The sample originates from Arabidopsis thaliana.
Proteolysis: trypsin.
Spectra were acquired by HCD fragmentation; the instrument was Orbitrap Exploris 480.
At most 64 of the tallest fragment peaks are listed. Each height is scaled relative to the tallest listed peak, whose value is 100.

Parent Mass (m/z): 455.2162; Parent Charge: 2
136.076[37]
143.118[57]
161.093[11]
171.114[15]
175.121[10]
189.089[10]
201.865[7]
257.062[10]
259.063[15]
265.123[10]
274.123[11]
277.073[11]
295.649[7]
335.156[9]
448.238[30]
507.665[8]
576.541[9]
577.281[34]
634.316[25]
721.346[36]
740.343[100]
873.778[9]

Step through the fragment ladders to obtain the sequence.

Converting the precursor at m/z 455.2162 (2+) to neutral mass gives 908.418 Da.

y series read C-terminus first; origin at water plus a proton (19.018):
y1 175.121: +156.103 = R
y2 335.156: +160.035 = C(+57.02)
y3 448.238: +113.082 = L/I
y4 634.316: +186.078 = W
y5 721.346: +87.030 = S
Going from the last y ion to the whole peptide (MH+): 188.08 = maybe G + M, or S + T; order not shown

Putting the steps together: [gap 188.08]SWLC(cam)R. This is not a full sequence. L is written for L/I.

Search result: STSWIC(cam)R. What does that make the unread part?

188.08 Da is ST, whose residues add up to 188.080.
Peptide mass: 908.417 Da (calculated).

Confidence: confident, 99%
Annotation:
161.093  a2
175.121  y1
189.089  b2
335.156  y2
448.238  y3
634.316  y4
721.346  y5